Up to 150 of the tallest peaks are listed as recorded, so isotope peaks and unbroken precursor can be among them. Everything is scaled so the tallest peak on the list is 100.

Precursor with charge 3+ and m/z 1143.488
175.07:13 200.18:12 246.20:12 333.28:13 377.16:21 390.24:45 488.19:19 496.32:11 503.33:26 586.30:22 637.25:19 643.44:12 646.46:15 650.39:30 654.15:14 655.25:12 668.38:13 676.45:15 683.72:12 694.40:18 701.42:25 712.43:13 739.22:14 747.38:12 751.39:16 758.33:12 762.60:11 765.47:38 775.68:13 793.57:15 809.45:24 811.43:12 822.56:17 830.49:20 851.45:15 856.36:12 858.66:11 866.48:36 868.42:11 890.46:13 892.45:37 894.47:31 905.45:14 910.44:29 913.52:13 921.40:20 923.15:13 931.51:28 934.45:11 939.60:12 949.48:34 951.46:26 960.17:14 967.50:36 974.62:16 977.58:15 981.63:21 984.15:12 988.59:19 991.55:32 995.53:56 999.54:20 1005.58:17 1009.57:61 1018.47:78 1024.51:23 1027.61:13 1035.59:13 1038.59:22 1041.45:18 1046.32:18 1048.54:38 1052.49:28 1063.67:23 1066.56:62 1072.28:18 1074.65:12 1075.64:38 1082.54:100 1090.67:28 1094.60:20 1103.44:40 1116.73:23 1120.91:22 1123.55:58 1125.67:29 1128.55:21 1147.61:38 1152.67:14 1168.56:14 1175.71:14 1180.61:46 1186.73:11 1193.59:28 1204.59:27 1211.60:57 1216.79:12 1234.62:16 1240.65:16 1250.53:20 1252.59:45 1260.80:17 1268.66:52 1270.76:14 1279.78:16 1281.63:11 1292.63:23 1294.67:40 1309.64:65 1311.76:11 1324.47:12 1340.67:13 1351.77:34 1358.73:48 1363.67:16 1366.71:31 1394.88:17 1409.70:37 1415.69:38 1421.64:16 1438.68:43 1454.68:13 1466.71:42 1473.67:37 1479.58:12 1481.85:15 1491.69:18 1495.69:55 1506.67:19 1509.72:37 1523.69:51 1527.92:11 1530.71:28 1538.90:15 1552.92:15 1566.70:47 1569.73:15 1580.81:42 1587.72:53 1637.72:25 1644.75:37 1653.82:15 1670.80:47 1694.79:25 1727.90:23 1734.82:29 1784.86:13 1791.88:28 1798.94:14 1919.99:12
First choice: VVDEH[Carbamidomethyl]NDTVNEGEAQFNDFESTEDM[Oxidation]LGSAR - 15%; or VVDEHNDTVNEGE[Carbamidomethyl]AQFNDFESTEDM[Oxidation]LGSAR - 15%; or VVDEHNDTVNE[Carbamidomethyl]GEAQFNDFESTEDM[Oxidation]LGSAR - 15%; or VVD[Carbamidomethyl]EHNDTVNEGEAQFNDFESTEDM[Oxidation]LGSAR - 10%
The fragments leave the site open.
Measured neutral mass: 3427.442 Da
Peak annotations (best match):
- y1 +R, 175.07
- y2 +A, 246.20
- y3 +S, 333.28
- y4 +G, 390.24
- y5 +L, 503.33
- y6 +M[Oxidation], 650.39
- y7 +D, 765.47
- y8 +E, 894.47
- y9 +T, 995.53
- y10 +S, 1082.54
- y11 +E, 1211.60
- y12 +F, 1358.73
- y13 +D, 1473.67
- y14 +N, 1587.72
- y15 +F, 1734.82
- b6, 751.39
- b7 +D, 866.48
- b9 +TV, 1066.56
- b10 +N, 1180.61
- b11 +E, 1309.64
- b12 +G, 1366.71
- b13 +E, 1495.69
- b14 +A, 1566.70
- b15 +Q, 1694.79
- b16^2+ +F, 921.40
- y7-H2O, 747.38
- y11-H2O, 1193.59
- y12-H2O, 1340.67
- y14-H2O, 1569.73
- b8-H2O, 949.48
- b9-H2O, 1048.54
- b11-NH3, 1292.63
- b25-H2O^2+, 1454.68
- a9, 1038.59
- b8 or y17^2+, 967.50

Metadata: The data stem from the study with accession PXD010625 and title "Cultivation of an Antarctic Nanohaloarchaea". Conditions of this sample: run type: fraction series; organism: Candidatus Nanohaloarchaeum antarcticus with Halorubrum lacusprofundi (enrichment co-culture); material: cells (whole cell protein extract); extract: SDS-PAGE gel slice, in-gel trypsin digest; fraction: gel slice below 52 kDa. Cleaved with trypsin. What were the spectra measured on? Orbitrap Fusion Lumos. Fragment m/z values are accurate only to about 0.5.